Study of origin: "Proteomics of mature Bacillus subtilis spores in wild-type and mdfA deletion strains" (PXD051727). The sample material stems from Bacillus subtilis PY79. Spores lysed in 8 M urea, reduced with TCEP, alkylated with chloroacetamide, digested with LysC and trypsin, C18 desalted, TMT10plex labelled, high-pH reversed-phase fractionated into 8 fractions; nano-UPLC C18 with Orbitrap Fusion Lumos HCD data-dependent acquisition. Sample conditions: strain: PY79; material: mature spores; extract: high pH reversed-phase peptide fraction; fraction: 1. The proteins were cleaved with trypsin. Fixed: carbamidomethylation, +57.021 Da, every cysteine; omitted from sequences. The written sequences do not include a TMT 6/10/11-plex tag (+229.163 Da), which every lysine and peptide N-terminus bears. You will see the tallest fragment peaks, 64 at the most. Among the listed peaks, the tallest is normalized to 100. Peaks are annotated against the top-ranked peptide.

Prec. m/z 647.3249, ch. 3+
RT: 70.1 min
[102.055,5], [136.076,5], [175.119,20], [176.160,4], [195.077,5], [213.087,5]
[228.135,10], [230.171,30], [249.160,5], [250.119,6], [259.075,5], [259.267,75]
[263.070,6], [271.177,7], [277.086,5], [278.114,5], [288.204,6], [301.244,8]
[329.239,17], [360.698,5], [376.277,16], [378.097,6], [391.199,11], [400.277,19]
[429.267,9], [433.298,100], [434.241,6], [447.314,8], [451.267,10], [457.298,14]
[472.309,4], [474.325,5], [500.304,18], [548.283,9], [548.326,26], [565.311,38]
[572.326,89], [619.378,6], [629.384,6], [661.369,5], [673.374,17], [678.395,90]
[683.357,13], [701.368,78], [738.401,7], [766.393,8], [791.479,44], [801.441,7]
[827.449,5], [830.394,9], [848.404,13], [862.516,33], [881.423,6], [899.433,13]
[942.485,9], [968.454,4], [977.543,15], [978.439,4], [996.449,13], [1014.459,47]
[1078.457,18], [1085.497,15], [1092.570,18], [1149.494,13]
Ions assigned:
175.119 → y1
288.204 → y2
451.267 → y3
565.311 → y4
678.395 → y5
791.479 → y6
862.516 → y7
977.543 → y8
1092.570 → y9
329.239 → b1
400.277 → b2
457.298 → b3
572.326 → b4
701.368 → b5
848.404 → b6
1078.457 → b8
1149.494 → b9
271.177 → y2-NH3
434.241 → y3-NH3
548.283 → y4-NH3
661.369 → y5-NH3
683.357 → b5-H2O
830.394 → b6-H2O
899.433 → b7-CH4SO
1014.459 → b8-CH4SO
1085.497 → b9-CH4SO
301.244 → a1
673.374 → a5
228.135 → IN internal
250.119 → NY-CO internal
259.075 → EM(ox)-H2O internal
263.070 → M(ox)D internal
277.086 → EM(ox) internal
278.114 → NY internal
378.097 → M(ox)DD internal
391.199 → INY internal
102.055 → imm(E)
136.076 → imm(Y)
230.171 → whole tag
Peptide: VAGDEM(ox)DDAIINYIR - firm, 99%
Calculated mass: 1938.9560 Da; Precursor error: -1.6 ppm; Intensity explained: 68%; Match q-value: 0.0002; Source protein: Cell shape-determining protein MreB (mreB, Q01465); Species: Bacillus subtilis; Order not fixed by the main ion series: none